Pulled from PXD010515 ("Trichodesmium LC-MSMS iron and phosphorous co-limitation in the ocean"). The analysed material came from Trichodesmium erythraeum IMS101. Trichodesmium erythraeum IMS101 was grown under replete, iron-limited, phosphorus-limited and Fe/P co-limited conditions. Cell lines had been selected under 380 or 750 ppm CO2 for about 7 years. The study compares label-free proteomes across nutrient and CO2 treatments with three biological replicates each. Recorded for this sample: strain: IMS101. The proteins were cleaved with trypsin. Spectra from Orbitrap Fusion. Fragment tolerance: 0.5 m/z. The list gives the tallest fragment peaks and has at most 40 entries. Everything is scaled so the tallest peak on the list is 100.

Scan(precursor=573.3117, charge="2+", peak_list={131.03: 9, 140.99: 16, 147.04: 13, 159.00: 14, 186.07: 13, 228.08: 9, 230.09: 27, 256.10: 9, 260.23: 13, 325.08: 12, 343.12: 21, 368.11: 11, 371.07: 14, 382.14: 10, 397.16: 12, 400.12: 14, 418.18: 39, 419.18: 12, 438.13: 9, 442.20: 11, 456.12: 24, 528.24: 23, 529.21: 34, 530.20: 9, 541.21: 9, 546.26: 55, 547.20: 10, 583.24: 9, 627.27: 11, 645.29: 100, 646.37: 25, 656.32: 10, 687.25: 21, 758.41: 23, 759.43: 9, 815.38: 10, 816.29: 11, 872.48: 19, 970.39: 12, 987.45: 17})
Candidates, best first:
* GTDNLVQGTIK, 0.99
Chemical formula: C48H84N14O18
Calculated monoisotopic mass: 1144.6088 Da
Backbone bonds with an ion: 8 of 10
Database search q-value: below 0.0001
Order not shown by the fragments: G1-T2, G8-T9
Assigned peaks:
- 147.04: y(1)
- 260.23: y(2)
- 418.18: y(4)
- 546.26: y(5)
- 645.29: y(6)
- 758.41: y(7)
- 872.48: y(8)
- 987.45: y(9)
- 159.00: b(2)
- 343.12: y(3)-H2O
- 528.24: y(5)-H2O
- 529.21: y(5)-NH3
- 627.27: y(6)-H2O
- 140.99: b(2)-H2O
- 256.10: b(3)-H2O
- 371.07: b(4)-NH3
- 583.24: b(6)-NH3
- 131.03: a(2)
- 419.18: y(4) M+1
- 530.20: y(5)-NH3 M+1
- 547.20: y(5) M+1
- 646.37: y(6) M+1
- 759.43: y(7) M+1